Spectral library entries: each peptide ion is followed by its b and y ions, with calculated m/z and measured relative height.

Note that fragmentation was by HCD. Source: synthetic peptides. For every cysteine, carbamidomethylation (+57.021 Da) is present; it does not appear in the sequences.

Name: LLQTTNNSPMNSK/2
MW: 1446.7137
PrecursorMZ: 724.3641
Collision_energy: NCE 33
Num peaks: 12
147.11 93 y1
227.18 209 b2
234.14 260 y2
348.19 248 y3
355.23 161 b3
576.28 999 y5
663.31 340 y6
777.36 284 y7
891.40 434 y8
992.45 413 y9
1093.49 844 y10
1221.55 244 y11

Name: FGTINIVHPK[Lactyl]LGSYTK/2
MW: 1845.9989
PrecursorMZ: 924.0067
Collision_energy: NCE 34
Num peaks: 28
147.11 127 y1
205.10 124 b2
248.16 194 y2
306.14 307 b3
411.22 56 y3
419.23 43 b4
533.27 91 b5
551.80 19 y9^2+
555.28 161 y5
601.33 77 y10^2+
646.36 104 b6
668.36 183 y6
714.90 51 y12^2+
745.42 60 b7
771.44 38 y13^2+
850.47 33 y15^2+
868.48 157 y7
882.48 193 b8
965.53 999 y8
1102.59 346 y9
1179.65 27 b10
1201.66 303 y10
1292.74 29 b11
1314.74 88 y11
1349.76 29 b12
1428.78 142 y12
1436.79 23 b13
1599.85 28 b14

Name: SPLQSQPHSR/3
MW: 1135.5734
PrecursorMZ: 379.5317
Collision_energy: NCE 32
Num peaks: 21
175.12 155 y1
185.09 488 b2
200.11 100 y3^2+
248.63 300 y4^2+
262.15 197 y2
298.18 98 b3
312.66 27 y5^2+
399.21 147 y3
420.21 178 y7^2+
426.23 126 b4
476.75 325 y8^2+
481.74 7 b9^2+
496.26 999 y4
513.27 18 b5
525.28 53 y9^2+
624.32 123 y5
641.33 11 b6
711.35 679 y6
839.41 142 y7
875.44 5 b8
952.50 6 y8

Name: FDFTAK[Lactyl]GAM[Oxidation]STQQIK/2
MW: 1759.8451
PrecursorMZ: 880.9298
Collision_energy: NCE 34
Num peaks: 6
147.11 493 y1
260.20 233 y2
263.10 387 b2
851.43 397 y7
979.49 999 y9
1179.60 340 y10

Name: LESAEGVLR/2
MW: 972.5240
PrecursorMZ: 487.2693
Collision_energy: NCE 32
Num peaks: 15
175.12 943 y1
243.13 389 b2
288.20 96 y2
330.17 162 b3
366.21 6 y7^2+
387.27 10 y3
401.20 225 b4
444.29 999 y4
530.25 35 b5
573.34 122 y5
587.27 17 b6
644.37 73 y6
731.40 287 y7
799.42 33 b8
860.45 112 y8

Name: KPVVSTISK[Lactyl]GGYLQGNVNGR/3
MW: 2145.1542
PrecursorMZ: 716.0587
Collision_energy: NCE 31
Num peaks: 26
175.12 999 y1
226.15 91 b2
232.14 146 y2
256.17 33 b5^2+
325.22 41 b3
346.18 154 y3
372.69 36 y7^2+
424.29 72 b4
445.25 79 y4
559.29 99 y5
612.37 128 b6
616.32 866 y6
725.46 63 b7
744.37 478 y7
812.49 45 b8
857.46 309 y8
911.48 69 y17^2+
1012.60 74 b9
1020.52 62 y9
1069.63 147 b10
1077.54 154 y10
1126.65 81 b11
1134.57 172 y11
1289.71 77 b12
1334.68 13 y12
1402.79 49 b13

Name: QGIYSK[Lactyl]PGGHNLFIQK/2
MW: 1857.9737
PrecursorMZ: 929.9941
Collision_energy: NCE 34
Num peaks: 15
147.11 102 y1
186.09 253 b2
275.17 142 y2
299.17 494 b3
388.26 104 y3
535.32 88 y4
648.41 51 y5
762.45 100 y6
837.45 99 y14^2+
899.51 53 y7
1013.55 77 y9
1110.61 999 y10
1310.72 101 y11
1397.75 129 y12
1560.82 80 y13